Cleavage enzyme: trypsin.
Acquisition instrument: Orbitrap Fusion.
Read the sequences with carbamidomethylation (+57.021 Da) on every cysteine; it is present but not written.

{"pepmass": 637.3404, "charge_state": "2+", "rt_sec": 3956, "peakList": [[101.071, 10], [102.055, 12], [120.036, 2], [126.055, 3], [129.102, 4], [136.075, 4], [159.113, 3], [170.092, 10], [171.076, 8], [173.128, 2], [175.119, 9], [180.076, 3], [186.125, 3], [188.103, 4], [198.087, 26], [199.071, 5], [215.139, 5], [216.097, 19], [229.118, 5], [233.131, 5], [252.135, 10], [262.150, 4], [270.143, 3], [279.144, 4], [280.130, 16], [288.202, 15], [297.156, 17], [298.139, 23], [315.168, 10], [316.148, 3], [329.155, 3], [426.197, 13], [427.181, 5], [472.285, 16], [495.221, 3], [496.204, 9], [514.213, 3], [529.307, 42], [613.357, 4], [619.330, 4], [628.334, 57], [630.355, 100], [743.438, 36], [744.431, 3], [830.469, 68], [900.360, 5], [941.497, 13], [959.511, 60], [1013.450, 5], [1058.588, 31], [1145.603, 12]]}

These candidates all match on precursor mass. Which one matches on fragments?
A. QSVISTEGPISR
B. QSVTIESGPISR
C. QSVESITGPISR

Answer: C

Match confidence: 99%
Matched peaks:
101.071  a1
102.055  immonium E
175.119  y1
188.103  a2
198.087  b2-H2O
199.071  b2-NH3
215.139  int. IT
216.097  b2
229.118  int. VE
262.150  y2
297.156  b3-H2O
298.139  b3-NH3
315.168  b3
316.148  int. SVE
426.197  b4-H2O
427.181  b4-NH3
472.285  y4
514.213  b5-NH3
529.307  y5
628.334  p-H2O++
630.355  y6
743.438  y7
830.469  y8
941.497  y9-H2O
959.511  y9
1058.588  y10
1145.603  y11